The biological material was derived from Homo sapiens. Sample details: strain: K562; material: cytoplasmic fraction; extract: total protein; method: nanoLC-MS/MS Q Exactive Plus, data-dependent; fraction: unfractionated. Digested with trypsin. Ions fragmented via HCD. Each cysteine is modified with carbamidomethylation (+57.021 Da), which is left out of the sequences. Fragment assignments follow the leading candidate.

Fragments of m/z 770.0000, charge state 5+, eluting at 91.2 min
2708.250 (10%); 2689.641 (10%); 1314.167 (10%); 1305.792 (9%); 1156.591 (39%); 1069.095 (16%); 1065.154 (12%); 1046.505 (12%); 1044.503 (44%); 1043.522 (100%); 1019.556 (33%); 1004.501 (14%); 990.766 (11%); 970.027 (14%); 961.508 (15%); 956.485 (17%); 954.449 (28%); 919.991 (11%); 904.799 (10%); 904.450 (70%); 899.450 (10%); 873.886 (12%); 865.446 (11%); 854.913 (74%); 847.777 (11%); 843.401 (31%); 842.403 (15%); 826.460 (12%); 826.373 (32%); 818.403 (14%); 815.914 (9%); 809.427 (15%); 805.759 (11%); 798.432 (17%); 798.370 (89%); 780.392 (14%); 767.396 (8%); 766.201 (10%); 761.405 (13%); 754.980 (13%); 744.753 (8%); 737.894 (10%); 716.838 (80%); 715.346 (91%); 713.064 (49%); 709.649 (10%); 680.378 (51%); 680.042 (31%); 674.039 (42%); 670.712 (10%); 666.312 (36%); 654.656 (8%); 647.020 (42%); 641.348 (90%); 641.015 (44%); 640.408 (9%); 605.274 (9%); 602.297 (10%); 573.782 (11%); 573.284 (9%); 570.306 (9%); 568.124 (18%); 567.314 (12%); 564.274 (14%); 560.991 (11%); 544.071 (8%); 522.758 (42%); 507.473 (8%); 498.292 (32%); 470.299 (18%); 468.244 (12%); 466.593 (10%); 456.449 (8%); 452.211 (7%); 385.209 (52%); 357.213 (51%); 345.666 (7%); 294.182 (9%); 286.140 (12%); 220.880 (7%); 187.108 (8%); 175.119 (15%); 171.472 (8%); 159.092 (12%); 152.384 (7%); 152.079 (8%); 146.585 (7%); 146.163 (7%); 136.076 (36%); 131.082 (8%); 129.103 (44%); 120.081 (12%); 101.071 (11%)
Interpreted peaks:
175.12,y(1)+
1044.50,y(9)+
522.76,y(9)++
573.28,y(10)++
666.31,y(12)++
716.84,y(13)++
798.37,y(14)++
854.91,y(15)++
904.45,y(16)++
1004.50,y(18)++
466.59,b(13)+++
798.43,b(15)++
970.03,b(18)++
647.02,b(18)+++
1019.56,b(19)++
680.04,b(19)+++
1069.10,b(20)++
713.06,b(20)+++
842.40,y(7)-H2O+
843.40,y(7)-NH3+
564.27,y(10)-H2O++
961.51,b(18)-NH3++
766.20,precursor-H2O^5
286.14,int. TPS
641.35,int. PTIETV
101.07,Imm-Q
120.08,Imm-F
136.08,Imm-Y
573.78,y(10)++ 13C
680.38,b(19)+++ 13C
Top hit: RQIGKQEGGPFKAPTIETVVLYTGETPSEQDQGKR via the M+1 peak, fairly high
PTMs: none; Cleavages seen: 12 of 34; From protein: Large ribosomal subunit protein bL32m (MRPL32, Q9BYC8); Order taken from the database: R1-A13, P14-T15, I16-E17, G24-E25, P27-K34